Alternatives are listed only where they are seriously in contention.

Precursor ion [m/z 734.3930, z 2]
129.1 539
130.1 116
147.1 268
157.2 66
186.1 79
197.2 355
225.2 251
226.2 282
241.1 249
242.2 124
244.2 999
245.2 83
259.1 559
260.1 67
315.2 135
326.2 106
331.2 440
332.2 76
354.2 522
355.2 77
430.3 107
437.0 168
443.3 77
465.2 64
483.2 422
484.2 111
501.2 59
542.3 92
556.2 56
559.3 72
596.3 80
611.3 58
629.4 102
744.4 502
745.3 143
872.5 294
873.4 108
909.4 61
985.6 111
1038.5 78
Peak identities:
| m/z | ion |
|---|---|
| 244.2 | y2 |
| 129.1 | y1-H2O |
| 354.2 | b3 |
| 744.4 | y7 |
| 331.2 | y3 |
| 483.2 | b4 |
| 197.2 | a2 |
| 872.5 | y8 |
| 226.2 | y2-H2O |
| 147.1 | y1 |
| 225.2 | b2 |
| 437.0 | y8²⁺ |
| 745.3 | y7 isotope |
| 484.2 | b4 isotope |
| 985.6 | y9 |
| 873.4 | y8 isotope |
| 430.3 | y4 |
| 326.2 | a3 |
| 542.3 | y5-NH3 |
| 596.3 | b5 |
| 1038.5 | b9 |
| 355.2 | b3 isotope |
| 559.3 | y5 |
| 465.2 | b4-H2O |
| 909.4 | b8 |
Ranking:
#1 (-nh3)-QIEELKGQEVSPK | 99%
Theoretical neutral mass: 1466.7617 Da
Precursor mass error: +6.7 ppm
Intensity explained: 77%
Cleavages seen: 10 of 12
Protein match: Ubiquitin carboxyl-terminal hydrolase isozyme L1 (Uchl1, Q00981)
Organism: Rattus norvegicus
Observed mass: 1466.771 Da

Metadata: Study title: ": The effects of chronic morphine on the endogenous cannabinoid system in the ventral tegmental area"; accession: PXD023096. The sample was obtained from Rattus norvegicus. Conditions of this sample: strain: Sprague Dawley; material: ventral tegmental area tissue; extract: RIPA lysate, SDS-PAGE in-gel trypsin digest. The measurements were made on Orbitrap Fusion Lumos. Fragment tolerance: 0.5 m/z.